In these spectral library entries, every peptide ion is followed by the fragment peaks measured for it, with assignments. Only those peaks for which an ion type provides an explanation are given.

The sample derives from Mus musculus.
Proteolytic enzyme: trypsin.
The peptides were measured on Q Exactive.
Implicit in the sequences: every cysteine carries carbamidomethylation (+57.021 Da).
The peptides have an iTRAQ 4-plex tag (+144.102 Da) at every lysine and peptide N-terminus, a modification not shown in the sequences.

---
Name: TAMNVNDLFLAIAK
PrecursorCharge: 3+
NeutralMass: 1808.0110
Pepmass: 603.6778
mass: [120.081, 291.215, 362.252, 475.336, 546.374, 562.278, 659.459, 661.348, 890.417, 1003.501]
rel_int: [100, 38, 60, 38, 45, 37, 21, 26, 79, 30]
ion: ["imm. F", "y(1)", "y(2)", "y(3)", "y(4)", "b(4)", "y(5)", "b(5)", "b(7)", "b(8)"]
Posterior probability: 0.99

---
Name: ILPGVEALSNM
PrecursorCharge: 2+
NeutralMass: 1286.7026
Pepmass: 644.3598
mass: [102.055, 104.053, 145.109, 150.058, 155.081, 157.133, 183.112, 185.128, 201.123, 202.082, 247.075, 254.150, 258.193, 264.101, 334.107, 371.278, 383.192, 454.230, 525.352, 567.314, 596.424, 624.421, 753.463, 824.501]
rel_int: [20, 9, 16, 11, 11, 10, 11, 9, 9, 25, 23, 18, 22, 18, 14, 73, 30, 38, 82, 10, 17, 92, 100, 65]
ion: ["imm. E", "imm. M", "whole tag", "y(1)", "int(PG)", "int(AL-CO)", "int(LS-H2O)", "int(AL)", "int(LS)", "int(SN)", "y(2)-NH3", "int(PGV)", "b(1)", "y(2)", "y(3)-NH3", "b(2)", "int(PGVE)", "int(PGVEA)", "b(4)", "int(PGVEAL)", "a(5)", "b(5)", "b(6)", "b(7)"]
Posterior probability: 0.99